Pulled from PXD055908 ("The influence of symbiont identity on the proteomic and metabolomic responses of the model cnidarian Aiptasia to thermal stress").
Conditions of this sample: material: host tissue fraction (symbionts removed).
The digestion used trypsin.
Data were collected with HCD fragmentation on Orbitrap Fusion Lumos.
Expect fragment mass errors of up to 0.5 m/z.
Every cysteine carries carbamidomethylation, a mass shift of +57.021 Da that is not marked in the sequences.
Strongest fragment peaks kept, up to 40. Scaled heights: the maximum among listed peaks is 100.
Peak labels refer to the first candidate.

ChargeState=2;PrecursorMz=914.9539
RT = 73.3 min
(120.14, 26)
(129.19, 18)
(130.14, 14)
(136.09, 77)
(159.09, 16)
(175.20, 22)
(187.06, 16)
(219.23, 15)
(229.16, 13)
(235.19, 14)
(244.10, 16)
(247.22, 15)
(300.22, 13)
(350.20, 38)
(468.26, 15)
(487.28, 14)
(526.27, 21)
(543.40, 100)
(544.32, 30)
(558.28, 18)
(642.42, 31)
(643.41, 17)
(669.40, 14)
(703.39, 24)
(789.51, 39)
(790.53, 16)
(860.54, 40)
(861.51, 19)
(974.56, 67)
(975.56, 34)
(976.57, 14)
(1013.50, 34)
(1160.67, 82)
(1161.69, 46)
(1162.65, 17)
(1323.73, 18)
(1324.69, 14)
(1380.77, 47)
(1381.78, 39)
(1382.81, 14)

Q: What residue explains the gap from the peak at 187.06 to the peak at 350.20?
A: Delta = 163.14; match: tyrosine (Y) (residue mass 163.06).

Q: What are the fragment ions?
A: 175.20 (y1+), 543.40 (y5+), 642.42 (y6+), 789.51 (y7+), 860.54 (y8+), 974.56 (y9+), 1160.67 (y10+), 1323.73 (y11+), 1380.77 (y12+), 187.06 (b2+), 350.20 (b3+), 669.40 (b6+), 526.27 (y5-NH3+), 120.14 (Imm-F), 136.09 (Imm-Y), 544.32 (y5+ iso1), 643.41 (y6+ iso1), 790.53 (y7+ iso1), 861.51 (y8+ iso1), 975.56 (y9+ iso1), 1161.69 (y10+ iso1), 1324.69 (y11+ iso1), 1381.78 (y12+ iso1)

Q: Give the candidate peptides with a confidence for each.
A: ADYVGYWNAFVPSALR
Estimated confidence: near certain
Next best: none

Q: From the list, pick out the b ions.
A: b2, b3 and b6.

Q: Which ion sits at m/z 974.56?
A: m/z 974.56 is labelled y9+, which refers to the last 9 residues (NAFVPSALR), charge 1+.